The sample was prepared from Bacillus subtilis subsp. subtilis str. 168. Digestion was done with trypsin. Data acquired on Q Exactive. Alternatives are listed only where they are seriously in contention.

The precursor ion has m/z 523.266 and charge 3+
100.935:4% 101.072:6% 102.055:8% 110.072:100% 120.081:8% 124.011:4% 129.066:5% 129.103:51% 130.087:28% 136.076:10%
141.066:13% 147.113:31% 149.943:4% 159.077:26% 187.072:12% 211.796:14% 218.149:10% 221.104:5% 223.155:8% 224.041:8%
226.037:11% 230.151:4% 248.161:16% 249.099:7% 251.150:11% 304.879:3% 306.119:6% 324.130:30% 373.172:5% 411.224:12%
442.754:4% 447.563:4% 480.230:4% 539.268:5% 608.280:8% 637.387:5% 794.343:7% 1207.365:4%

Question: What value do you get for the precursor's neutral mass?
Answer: 1566.776 Da, which is the difference m/z − 1.00728 multiplied by 3.

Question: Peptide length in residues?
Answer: Its length is 13 residues.

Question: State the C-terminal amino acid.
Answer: Lysine, written K.

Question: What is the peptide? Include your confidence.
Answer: GEHINDQHIIYTK, near certain, 99%

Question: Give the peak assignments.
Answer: 101.072 (Q immonium), 102.055 (E immonium), 110.072 (H immonium), 129.103 (y1-H2O), 130.087 (y1-NH3), 136.076 (Y immonium), 147.113 (y1), 159.077 (a2), 187.072 (b2), 223.155 (int HI-CO), 230.151 (y2-H2O), 248.161 (y2), 251.150 (int HI), 306.119 (b3-H2O), 324.130 (b3), 411.224 (y3), 442.754 (y7-H2O^2+), 637.387 (y5), 794.343 (b7)